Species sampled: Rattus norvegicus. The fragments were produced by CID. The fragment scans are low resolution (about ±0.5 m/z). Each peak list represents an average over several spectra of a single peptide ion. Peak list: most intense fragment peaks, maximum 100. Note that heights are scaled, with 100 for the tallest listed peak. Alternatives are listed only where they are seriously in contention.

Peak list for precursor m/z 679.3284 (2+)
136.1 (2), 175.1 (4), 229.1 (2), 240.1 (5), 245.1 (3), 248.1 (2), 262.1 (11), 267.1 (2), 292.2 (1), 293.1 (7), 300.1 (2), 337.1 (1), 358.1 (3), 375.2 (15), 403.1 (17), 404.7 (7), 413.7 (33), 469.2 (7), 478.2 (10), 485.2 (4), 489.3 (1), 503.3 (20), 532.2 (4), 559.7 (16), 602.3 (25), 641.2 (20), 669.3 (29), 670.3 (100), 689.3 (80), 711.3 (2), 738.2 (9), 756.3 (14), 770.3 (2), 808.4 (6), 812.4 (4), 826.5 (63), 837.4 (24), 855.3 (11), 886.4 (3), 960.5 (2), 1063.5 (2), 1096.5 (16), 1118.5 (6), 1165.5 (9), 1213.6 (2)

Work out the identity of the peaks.
y1 +R = 175.1; y2 +S = 262.1; y3 +I = 375.2; y4 +Q = 503.3; y5 +V = 602.3; y6 +S = 689.3; y7 +H = 826.5; y7++ = 413.7; y8++ +E = 478.2; y9 +Y = 1118.5; y9++ = 559.7; b2 +Q(-17.03)Q = 240.1; b3 +Y = 403.1; b4 +E = 532.2; b5 +H = 669.3; b6 +S = 756.3; b7 +V = 855.3; b9 +QI = 1096.5; y2-NH3 = 245.1; y3-NH3 = 358.1; y4-H2O = 485.2; y7-H2O = 808.4; y7-H2O++ = 404.7; y8-H2O++ = 469.2; b6-H2O = 738.2; b7-H2O = 837.4; b10-H2O = 1165.5; a5 = 641.2; precursor-H2O++ = 670.3; Imm-Y = 136.1

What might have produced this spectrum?
Q(-17.03)QYEHSVQISR - 99%